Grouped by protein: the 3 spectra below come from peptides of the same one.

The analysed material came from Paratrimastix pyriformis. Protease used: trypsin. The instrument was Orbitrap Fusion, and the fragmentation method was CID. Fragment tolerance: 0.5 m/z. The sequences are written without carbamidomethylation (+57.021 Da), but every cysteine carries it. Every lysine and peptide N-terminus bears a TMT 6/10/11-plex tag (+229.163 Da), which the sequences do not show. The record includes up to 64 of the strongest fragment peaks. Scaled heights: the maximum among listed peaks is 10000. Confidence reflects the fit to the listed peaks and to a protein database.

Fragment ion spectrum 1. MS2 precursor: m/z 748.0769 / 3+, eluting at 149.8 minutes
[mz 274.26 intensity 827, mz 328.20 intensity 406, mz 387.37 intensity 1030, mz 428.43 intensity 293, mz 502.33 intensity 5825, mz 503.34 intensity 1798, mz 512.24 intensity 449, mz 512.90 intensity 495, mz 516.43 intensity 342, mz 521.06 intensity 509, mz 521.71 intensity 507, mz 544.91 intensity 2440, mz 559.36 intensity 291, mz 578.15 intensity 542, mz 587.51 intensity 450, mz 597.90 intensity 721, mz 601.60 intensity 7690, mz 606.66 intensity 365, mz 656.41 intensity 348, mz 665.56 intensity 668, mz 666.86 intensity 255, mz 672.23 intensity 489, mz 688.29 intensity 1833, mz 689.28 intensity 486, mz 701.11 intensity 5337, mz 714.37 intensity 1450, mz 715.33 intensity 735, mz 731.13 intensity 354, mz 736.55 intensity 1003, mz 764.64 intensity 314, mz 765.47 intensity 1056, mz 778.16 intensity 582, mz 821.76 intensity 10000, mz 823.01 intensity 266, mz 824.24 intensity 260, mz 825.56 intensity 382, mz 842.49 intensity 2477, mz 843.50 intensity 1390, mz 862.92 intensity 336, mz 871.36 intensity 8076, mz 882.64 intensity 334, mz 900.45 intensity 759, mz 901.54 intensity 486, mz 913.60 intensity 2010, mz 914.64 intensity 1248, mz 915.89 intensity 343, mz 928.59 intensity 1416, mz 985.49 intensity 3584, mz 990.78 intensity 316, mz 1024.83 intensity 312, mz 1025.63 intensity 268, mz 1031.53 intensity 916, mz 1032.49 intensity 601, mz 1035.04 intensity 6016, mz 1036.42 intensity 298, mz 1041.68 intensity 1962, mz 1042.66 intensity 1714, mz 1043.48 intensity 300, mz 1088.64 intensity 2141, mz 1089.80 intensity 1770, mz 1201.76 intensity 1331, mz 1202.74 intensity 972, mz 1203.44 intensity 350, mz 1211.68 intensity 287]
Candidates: {"VVMEPDMGIQAQLVDIVR": "99%"}
Annotated peaks: 274.26: y2 +VR; 387.37: y3 +I; 502.33: y4 +D; 714.37: y6 +LV; 913.60: y8 +AQ; 1041.68: y9 +Q; 578.15: y10^2 +I; 1211.68: y11 +G; 606.66: y11^2; 672.23: y12^2 +M; 778.16: y14^2 +PD; 428.43: b2 +VV; 559.36: b3 +M; 688.29: b4 +E; 900.45: b6 +PD; 1031.53: b7 +M; 1088.64: b8 +G; 544.91: b8^2; 1201.76: b9 +I; 665.56: b10^2 +Q; 701.11: b11^2 +A; 821.76: b13^2 +QL; 871.36: b14^2 +V; 928.59: b15^2 +D; 985.49: b16^2 +I; 1035.04: b17^2 +V; 825.56: y7-17; 601.60: b9^2 or y5; 842.49: y7 or y15^2; 503.34: y4 M+1; 689.28: b4 M+1; 715.33: y6 M+1; 901.54: b6 M+1; 914.64: y8 M+1; 1032.49: b7 M+1; 1089.80: b8 M+1; 1202.74: b9 M+1

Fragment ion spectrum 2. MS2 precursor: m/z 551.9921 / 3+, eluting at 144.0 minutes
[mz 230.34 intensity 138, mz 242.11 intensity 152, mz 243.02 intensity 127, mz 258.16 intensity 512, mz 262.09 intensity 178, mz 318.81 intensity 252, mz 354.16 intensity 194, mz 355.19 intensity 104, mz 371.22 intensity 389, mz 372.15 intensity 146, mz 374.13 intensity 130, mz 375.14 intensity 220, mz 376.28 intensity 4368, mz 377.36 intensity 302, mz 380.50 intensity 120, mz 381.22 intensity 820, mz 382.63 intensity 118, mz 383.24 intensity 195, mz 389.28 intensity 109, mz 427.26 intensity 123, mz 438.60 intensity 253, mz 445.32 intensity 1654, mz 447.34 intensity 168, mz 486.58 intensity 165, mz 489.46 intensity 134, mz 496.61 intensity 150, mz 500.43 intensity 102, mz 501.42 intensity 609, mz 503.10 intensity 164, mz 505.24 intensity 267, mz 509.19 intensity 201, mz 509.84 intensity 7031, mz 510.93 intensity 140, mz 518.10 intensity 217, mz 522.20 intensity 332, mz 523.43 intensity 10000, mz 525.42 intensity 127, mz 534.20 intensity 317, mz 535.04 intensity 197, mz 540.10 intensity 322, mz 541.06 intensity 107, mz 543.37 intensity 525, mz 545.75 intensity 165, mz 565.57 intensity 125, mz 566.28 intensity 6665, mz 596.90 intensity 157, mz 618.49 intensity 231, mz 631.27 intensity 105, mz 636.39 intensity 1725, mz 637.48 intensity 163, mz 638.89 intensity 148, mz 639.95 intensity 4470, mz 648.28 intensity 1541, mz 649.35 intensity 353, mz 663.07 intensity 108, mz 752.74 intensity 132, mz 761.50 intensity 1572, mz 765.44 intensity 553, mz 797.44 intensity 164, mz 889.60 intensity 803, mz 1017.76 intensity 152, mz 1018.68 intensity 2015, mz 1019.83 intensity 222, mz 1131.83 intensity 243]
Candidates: {"DGVFLQELFK": "99%"}
Annotated peaks: 376.28: y1 +K; 523.43: y2 +F; 636.39: y3 +L; 318.81: y3^2; 765.44: y4 +E; 501.42: b3 +DGV; 648.28: b4 +F; 761.50: b5 +L; 381.22: b5^2; 889.60: b6 +Q; 445.32: b6^2; 1018.68: b7 +E; 509.84: b7^2; 1131.83: b8 +L; 566.28: b8^2; 639.95: b9^2 +F; 377.36: y1 M+1; 637.48: y3 M+1; 649.35: b4 M+1; 1019.83: b7 M+1

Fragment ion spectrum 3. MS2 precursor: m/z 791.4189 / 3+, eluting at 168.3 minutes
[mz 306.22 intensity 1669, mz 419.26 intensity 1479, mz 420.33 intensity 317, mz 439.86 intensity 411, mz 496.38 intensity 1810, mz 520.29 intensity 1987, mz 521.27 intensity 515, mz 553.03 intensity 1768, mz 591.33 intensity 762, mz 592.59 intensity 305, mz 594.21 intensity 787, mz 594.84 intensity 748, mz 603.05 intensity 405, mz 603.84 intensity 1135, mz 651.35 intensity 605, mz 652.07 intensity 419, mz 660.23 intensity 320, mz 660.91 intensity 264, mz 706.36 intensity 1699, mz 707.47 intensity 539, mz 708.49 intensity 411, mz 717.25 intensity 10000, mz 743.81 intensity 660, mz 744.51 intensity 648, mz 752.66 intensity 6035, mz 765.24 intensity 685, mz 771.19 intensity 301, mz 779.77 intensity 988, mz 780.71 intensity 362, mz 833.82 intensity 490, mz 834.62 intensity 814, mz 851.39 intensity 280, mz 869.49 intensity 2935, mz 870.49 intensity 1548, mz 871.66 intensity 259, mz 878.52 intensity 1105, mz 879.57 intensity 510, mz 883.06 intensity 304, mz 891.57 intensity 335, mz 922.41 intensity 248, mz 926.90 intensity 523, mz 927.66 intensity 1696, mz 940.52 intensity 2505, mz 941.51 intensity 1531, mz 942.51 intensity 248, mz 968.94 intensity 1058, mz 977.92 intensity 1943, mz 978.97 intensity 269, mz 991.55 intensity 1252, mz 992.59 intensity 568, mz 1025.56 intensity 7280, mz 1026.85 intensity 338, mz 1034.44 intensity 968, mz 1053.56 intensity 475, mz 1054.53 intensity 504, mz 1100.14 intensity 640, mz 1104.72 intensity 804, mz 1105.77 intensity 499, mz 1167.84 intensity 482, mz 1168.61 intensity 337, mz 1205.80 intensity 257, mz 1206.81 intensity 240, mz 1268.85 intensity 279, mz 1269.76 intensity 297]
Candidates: {"MSSTEILLTNLAYDATIMR": "99%"}
Annotated peaks: 306.22: y2 +MR; 419.26: y3 +I; 520.29: y4 +T; 591.33: y5 +A; 706.36: y6 +D; 869.49: y7 +Y; 940.52: y8 +A; 1053.56: y9 +L; 878.52: b6; 991.55: b7 +L; 496.38: b7^2; 1104.72: b8 +L; 553.03: b8^2; 1205.80: b9 +T; 717.25: b11^2 +NL; 752.66: b12^2 +A; 891.57: b14^2 +YD; 977.92: b16^2 +AT; 1034.44: b17^2 +I; 851.39: y7-18; 922.41: y8-18; 651.35: b10-18^2; 521.27: y4 M+1; 707.47: y6 M+1; 870.49: y7 M+1; 879.57: b6 M+1; 941.51: y8 M+1; 992.59: b7 M+1; 1105.77: b8 M+1; 1206.81: b9 M+1

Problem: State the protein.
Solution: Suppressor of Mek1 (PAPYR_10055, A0ABQ8U9P0).

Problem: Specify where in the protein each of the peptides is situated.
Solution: DGVFLQELFK (605-614), MSSTEILLTNLAYDATIMR (679-697), VVMEPDMGIQAQLVDIVR (716-733).

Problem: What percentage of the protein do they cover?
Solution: The covered part amounts to 47 of 1116 residues (4%).